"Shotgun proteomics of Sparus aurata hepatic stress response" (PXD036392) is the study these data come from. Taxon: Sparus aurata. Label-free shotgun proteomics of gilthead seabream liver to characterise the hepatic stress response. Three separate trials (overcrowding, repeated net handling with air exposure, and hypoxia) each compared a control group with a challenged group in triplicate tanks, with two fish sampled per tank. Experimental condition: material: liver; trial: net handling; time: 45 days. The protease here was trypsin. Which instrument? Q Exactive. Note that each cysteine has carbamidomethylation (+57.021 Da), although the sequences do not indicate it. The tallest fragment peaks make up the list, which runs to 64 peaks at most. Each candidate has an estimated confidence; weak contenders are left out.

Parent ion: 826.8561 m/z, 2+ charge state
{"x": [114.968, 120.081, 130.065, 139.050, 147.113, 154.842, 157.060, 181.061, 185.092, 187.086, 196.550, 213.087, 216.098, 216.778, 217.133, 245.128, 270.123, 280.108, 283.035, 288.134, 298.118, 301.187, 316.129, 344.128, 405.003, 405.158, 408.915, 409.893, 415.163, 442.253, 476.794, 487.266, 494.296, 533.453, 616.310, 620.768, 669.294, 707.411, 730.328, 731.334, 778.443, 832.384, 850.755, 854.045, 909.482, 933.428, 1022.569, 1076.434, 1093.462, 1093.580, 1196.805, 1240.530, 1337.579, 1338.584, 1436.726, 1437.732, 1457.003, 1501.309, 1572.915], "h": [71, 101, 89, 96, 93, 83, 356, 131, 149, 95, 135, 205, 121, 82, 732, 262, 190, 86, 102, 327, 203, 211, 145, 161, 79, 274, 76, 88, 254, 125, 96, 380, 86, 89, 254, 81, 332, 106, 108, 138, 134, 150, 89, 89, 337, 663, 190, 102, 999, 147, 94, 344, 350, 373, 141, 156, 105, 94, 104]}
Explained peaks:
y9 1093.46
internal-PF-CO 217.13
y8 933.43
y4 487.27
y11 iso1 1338.58
y11 1337.58
y10 1240.53
y11++ 669.29
a2 288.13
internal-PFC 405.16
internal-PF 245.13
y5 616.31
y3 301.19
b2-H2O 298.12
y7 832.38
b2 316.13
y6 731.33
y9-NH3 1076.43
imm. F 120.08
y1 147.11
y10++ 620.77
Best hit: EWPFCTTDEWGPK, 99%
Modifications: only the fixed ones
Elemental formula: C76H101N17O23S
Calculated monoisotopic mass: 1651.6977 Da
Explained intensity: 57%
Backbone bonds with an ion: 10 of 12
Organism: Sparus aurata
Residues the ladder does not order: E1-W2, G11-P12